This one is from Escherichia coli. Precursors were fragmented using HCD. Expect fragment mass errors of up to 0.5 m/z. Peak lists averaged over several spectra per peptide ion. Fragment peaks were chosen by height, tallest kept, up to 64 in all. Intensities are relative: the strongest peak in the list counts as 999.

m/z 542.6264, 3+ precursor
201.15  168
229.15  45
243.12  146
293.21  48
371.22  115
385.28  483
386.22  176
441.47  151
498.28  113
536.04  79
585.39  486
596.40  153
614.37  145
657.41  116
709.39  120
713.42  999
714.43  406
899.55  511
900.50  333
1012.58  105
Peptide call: TVGDQLLWGAAEPLR
P(correct): 90%
Alternative assignments: none found
Molecular formula: C73H116N20O22
Monoisotopic mass: 1624.8573 Da
Backbone bonds with an ion: 5 of 14
Protein match: Aspartate-semialdehyde dehydrogenase (asd, P0A9Q9)
Peak labels:
* 201.15 = b2
* 293.21 = y5^2
* 385.28 = y3
* 386.22 = y3 isotope
* 441.47 = y8-H2O^2
* 585.39 = y5
* 596.40 = b6-H2O
* 614.37 = b6
* 709.39 = b7-H2O
* 713.42 = y7 or y13^2
* 899.55 = y8
* 900.50 = y8 isotope
* 1012.58 = y9